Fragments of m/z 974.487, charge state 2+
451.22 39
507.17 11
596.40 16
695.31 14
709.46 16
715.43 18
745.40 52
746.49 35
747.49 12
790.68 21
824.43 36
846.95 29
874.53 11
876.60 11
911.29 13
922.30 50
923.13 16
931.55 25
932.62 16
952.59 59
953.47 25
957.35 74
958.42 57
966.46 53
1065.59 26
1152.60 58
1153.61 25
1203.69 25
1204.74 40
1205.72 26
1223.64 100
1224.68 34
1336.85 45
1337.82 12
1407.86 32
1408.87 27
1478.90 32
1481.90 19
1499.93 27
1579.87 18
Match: (cam)-VTILC(cam)TGSQGEPMAALSR - less likely, 35%
Neutral mass: 1946.959 Da
Labelled peaks:
451.22 39 none
507.17 11 none
596.40 16 none
695.31 14 none
709.46 16 none
715.43 18 none
745.40 52 y7+ or b6+
746.49 35 none
747.49 12 none
790.68 21 none
824.43 36 none
846.95 29 none
874.53 11 y8+
876.60 11 none
911.29 13 none
922.30 50 none
923.13 16 none
931.55 25 y9+
932.62 16 y9+ iso1
952.59 59 none
953.47 25 none
957.35 74 none
958.42 57 none
966.46 53 parent-NH3++
1065.59 26 none
1152.60 58 none
1153.61 25 none
1203.69 25 y12+ or b11+
1204.74 40 none
1205.72 26 none
1223.64 100 none
1224.68 34 none
1336.85 45 none
1337.82 12 none
1407.86 32 none
1408.87 27 none
1478.90 32 none
1481.90 19 none
1499.93 27 none
1579.87 18 none

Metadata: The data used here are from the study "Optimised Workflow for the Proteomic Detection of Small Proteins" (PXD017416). The specimen is from Bacillus subtilis subsp. subtilis str. 168. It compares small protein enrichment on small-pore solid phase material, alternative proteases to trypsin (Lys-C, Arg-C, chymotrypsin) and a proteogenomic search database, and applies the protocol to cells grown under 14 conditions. Peptides were generated by digestion with trypsin. Frag. method: CID. Low-resolution MS/MS; allow 0.5 m/z on fragment masses.